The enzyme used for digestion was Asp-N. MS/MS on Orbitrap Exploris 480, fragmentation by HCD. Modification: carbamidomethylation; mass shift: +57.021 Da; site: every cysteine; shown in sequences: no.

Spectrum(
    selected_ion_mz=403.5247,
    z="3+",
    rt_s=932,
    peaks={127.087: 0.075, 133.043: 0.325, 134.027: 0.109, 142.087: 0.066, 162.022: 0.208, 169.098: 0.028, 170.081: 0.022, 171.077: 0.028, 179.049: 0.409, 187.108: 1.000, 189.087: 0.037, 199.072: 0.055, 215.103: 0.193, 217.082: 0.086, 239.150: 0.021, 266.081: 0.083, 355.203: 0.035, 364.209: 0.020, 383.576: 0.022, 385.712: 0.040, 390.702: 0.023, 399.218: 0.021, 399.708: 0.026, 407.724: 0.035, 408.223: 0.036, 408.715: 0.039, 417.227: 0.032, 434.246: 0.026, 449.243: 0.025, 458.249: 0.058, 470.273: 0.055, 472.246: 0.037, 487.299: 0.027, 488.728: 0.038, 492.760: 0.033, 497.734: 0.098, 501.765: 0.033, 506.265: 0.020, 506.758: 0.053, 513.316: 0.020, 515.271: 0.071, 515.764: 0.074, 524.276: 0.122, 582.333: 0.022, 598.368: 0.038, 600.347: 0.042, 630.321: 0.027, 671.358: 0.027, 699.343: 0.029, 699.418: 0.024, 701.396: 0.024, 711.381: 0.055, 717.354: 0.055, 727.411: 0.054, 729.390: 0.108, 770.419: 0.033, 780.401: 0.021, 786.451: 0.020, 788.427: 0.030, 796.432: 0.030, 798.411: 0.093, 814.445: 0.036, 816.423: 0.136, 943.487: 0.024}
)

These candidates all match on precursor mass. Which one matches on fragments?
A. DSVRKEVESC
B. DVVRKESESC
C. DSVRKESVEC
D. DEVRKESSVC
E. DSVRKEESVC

B: DVVRKESESC. Ion matches (b and y): 7 for A, 13 for B, 2 for C, 2 for D and 2 for E.

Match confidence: 0.99
Matched peaks: a2+ (187.108); y1+ (179.049); imm. C(cam) (133.043); b2+ (215.103); y8++ (497.734); int. ES (217.082); y2+ (266.081); b9++ (515.764); b4+ (470.273); int. ES-H2O (199.072); b6+ (727.411); b9-H2O++ (506.758); b5+ (598.368); y8-H2O++ (488.728); int. ES-CO (189.087); b8++ (472.246); b7+ (814.445); b7++ M+1 (408.223); b6-H2O++ (355.203); b7++ (407.724); b7-H2O+ (796.432); a6+ (699.418); b8+ (943.487); a7+ (786.451); b6++ (364.209); int. VRKE (513.316)